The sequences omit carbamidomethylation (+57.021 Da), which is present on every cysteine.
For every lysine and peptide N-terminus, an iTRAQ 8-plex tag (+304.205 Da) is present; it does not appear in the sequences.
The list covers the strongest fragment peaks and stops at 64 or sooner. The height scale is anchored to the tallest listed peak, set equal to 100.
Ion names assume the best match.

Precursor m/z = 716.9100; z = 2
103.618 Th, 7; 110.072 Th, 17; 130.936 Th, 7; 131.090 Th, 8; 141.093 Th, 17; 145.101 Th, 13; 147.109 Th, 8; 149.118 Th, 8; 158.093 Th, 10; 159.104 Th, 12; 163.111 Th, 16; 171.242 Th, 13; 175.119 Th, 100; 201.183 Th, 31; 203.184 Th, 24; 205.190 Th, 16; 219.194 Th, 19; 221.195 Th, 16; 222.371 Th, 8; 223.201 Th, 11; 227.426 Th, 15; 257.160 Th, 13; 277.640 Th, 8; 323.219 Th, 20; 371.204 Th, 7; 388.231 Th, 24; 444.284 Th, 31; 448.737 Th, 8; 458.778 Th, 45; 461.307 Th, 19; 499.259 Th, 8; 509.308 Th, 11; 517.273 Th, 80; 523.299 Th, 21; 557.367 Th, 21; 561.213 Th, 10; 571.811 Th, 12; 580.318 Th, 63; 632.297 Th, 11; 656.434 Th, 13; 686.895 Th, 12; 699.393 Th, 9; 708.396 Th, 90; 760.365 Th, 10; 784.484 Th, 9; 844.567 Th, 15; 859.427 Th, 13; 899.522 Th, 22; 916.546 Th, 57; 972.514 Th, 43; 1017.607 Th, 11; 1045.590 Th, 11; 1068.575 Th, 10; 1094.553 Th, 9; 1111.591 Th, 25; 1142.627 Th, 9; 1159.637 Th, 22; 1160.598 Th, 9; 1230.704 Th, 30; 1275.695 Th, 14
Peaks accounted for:
ion	m/z
y1+	175.119
y3+	388.231
y4+	517.273
y5+	632.297
y6+	760.365
y7+	859.427
y8+	972.514
b1+	461.307
b5+	916.546
b5++	458.778
b6+	1045.590
b6++	523.299
b7+	1159.637
b7++	580.318
y1-NH3+	158.093
y2-NH3+	257.160
y3-NH3+	371.204
y4-H2O+	499.259
b2-NH3+	557.367
b3-NH3+	656.434
b4-NH3+	784.484
b5-NH3+	899.522
b7-NH3+	1142.627
b7-NH3++	571.811
precursor-NH3++	708.396
Suggested sequence: RLVQDENVR, confident, 99%
PTMs: only the fixed ones; Precursor error: -3.2 ppm; Explained intensity: 60%; Backbone bonds with an ion: 8 of 8; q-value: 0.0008; Source protein: Phosphatidylglycerophosphatase and protein-tyrosine phosphatase 1 (PTPMT1, A0A452ESA8); Residues: 58-66

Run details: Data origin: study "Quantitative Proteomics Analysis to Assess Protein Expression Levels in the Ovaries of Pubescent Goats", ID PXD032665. Sample origin: Capra hircus. Conditions of this sample: strain: Anhui white goat; material: ovary; itraq mix: prepubertal and pubertal ovaries. The digest was prepared with trypsin. The instrument in this experiment was Q Exactive HF.